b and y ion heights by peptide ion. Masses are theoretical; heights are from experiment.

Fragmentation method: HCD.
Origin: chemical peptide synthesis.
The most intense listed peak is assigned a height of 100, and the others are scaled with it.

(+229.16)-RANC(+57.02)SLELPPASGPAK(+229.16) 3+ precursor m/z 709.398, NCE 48
193.639 | 3 "b1 2+"; 272.686 | 23 "y3 2+"; 286.179 | 12 "b3 2+"; 366.195 | 17 "b4 2+"
376.276 | 100 "y1"; 386.271 | 24 "b1"; 409.711 | 72 "b5 2+"; 428.758 | 7 "y7 2+"
447.313 | 43 "y2"; 457.308 | 9 "b2"; 466.253 | 29 "b6 2+"; 477.285 | 8 "y8 2+"
530.774 | 51 "b7 2+"; 544.366 | 57 "y3"; 571.351 | 11 "b3"; 587.316 | 3 "b8 2+"
598.348 | 2 "y10 2+"; 601.387 | 56 "y4"; 688.419 | 60 "y5"; 731.382 | 4 "b4"
759.456 | 26 "y6"; 778.421 | 2 "y13 2+"; 818.414 | 18 "b5"; 856.509 | 24 "y7"
931.498 | 12 "b6"; 953.562 | 3 "y8"; 1060.541 | 35 "b7"

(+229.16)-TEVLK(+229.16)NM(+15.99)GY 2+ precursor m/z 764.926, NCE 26
331.218 | 34 "b1"; 386.138 | 5 "y3"; 460.260 | 71 "b2"; 500.181 | 10 "y4"
515.339 | 62 "b5 2+"; 559.329 | 58 "b3"; 572.361 | 63 "b6 2+"; 645.878 | 100 "b7 2+"
672.413 | 56 "b4"; 674.389 | 71 "b8 2+"; 857.439 | 35 "y5"; 970.523 | 34 "y6"
1029.671 | 14 "b5"; 1069.591 | 35 "y7"; 1198.634 | 28 "y8"

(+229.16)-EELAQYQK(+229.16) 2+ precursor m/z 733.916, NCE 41
359.213 | 42 "b1"; 376.276 | 34 "y1"; 488.255 | 100 "b2"; 504.334 | 29 "y2"
601.339 | 66 "b3"; 667.398 | 38 "y3"; 672.377 | 60 "b4"; 795.456 | 19 "y4"
800.435 | 58 "b5"; 866.493 | 22 "y5"; 963.498 | 14 "b6"; 979.577 | 9 "y6"
1091.557 | 8 "b7"; 1108.620 | 8 "y7"

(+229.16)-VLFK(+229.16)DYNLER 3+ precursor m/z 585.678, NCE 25
175.119 | 58 "y1"; 304.162 | 1 "y2"; 329.239 | 13 "b1"; 417.246 | 1 "y3"
442.323 | 6 "b2"; 473.828 | 7 "b4 2+"; 531.342 | 100 "b5 2+"; 583.822 | 3 "y7 2+"
612.873 | 7 "b6 2+"; 657.356 | 7 "y8 2+"; 669.895 | 27 "b7 2+"; 694.352 | 48 "y5"
713.898 | 24 "y9 2+"; 726.437 | 17 "b8 2+"; 790.958 | 86 "b9 2+"; 809.379 | 2 "y6"

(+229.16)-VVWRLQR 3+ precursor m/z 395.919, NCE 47
175.119 | 67 "y1"; 286.685 | 1 "y4 2+"; 303.178 | 19 "y2"; 329.239 | 100 "b1"
379.725 | 3 "y5 2+"; 385.747 | 7 "b4 2+"; 416.262 | 22 "y3"; 428.307 | 33 "b2"
429.259 | 3 "y6 2+"; 614.386 | 3 "b3"

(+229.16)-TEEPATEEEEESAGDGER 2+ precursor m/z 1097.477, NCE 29
175.119 | 16 "y1"; 331.218 | 9 "b1"; 361.183 | 100 "y3"; 460.260 | 27 "b2"
476.210 | 2 "y4"; 533.231 | 2 "y5"; 589.303 | 62 "b3"; 604.269 | 4 "y6"
686.356 | 4 "b4"; 691.301 | 15 "y7"; 757.393 | 9 "b5"; 803.329 | 3 "y15 2+"
820.343 | 13 "y8"; 858.441 | 6 "b6"; 949.386 | 13 "y9"; 987.483 | 12 "b7"
1078.428 | 9 "y10"; 1116.526 | 11 "b8"; 1207.471 | 11 "y11"; 1245.568 | 12 "b9"
1336.514 | 6 "y12"; 1374.611 | 12 "b10"; 1437.561 | 8 "y13"; 1503.654 | 14 "b11"
1508.598 | 4 "y14"; 1590.686 | 3 "b12"; 1605.651 | 48 "y15"; 1661.723 | 3 "b13"
1718.744 | 2 "b14"; 1734.694 | 11 "y16"; 1833.771 | 37 "b15"; 1863.736 | 5 "y17"

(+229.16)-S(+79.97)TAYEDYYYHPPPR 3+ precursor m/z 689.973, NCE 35
175.119 | 10 "y1"; 233.642 | 7 "y4 2+"; 272.172 | 8 "y2"; 302.172 | 7 "y5 2+"
369.224 | 17 "y3"; 383.703 | 1 "y6 2+"; 397.169 | 3 "b1"; 466.277 | 100 "y4"
498.216 | 1 "b2"; 546.767 | 2 "y8 2+"; 569.253 | 7 "b3"; 603.336 | 14 "y5"
732.317 | 6 "b4"; 766.399 | 8 "y6"; 861.359 | 3 "b5"; 929.463 | 3 "y7"
976.386 | 13 "b6"; 1139.450 | 5 "b7"; 1302.513 | 3 "b8"; 1465.576 | 1 "b9"

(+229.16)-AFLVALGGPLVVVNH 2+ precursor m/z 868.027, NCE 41
156.077 | 70 "y1"; 270.120 | 35 "y2"; 301.207 | 28 "b1"; 369.188 | 11 "y3"
448.276 | 47 "b2"; 468.257 | 6 "y4"; 561.360 | 74 "b3"; 567.325 | 1 "y5"
660.428 | 79 "b4"; 731.465 | 100 "b5"; 844.549 | 33 "b6"; 901.571 | 28 "b7"
958.592 | 97 "b8"; 1055.645 | 1 "b9"; 1168.729 | 10 "b10"; 1267.798 | 3 "b11"
1366.866 | 1 "b12"

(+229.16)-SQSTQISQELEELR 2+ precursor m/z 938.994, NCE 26
175.119 | 64 "y1"; 288.203 | 100 "y2"; 317.202 | 38 "b1"; 417.246 | 40 "y3"
445.261 | 39 "b2"; 532.293 | 24 "b3"; 546.288 | 11 "y4"; 633.341 | 25 "b4"
659.372 | 38 "y5"; 761.399 | 45 "b5"; 788.415 | 10 "y6"; 874.483 | 62 "b6"
916.473 | 14 "y7"; 961.515 | 16 "b7"; 1003.505 | 49 "y8"; 1089.574 | 13 "b8"
1116.589 | 19 "y9"; 1218.616 | 28 "b9"; 1244.648 | 12 "y10"; 1432.728 | 19 "y12"
1460.743 | 16 "b11"; 1589.786 | 26 "b12"

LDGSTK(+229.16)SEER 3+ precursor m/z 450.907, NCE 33
175.119 | 8 "y1"; 229.118 | 10 "b2"; 304.162 | 10 "y2"; 439.251 | 6 "y5 2+"
489.775 | 13 "y6 2+"; 520.236 | 6 "y4"; 533.291 | 6 "y7 2+"; 561.801 | 100 "y8 2+"
619.315 | 92 "y9 2+"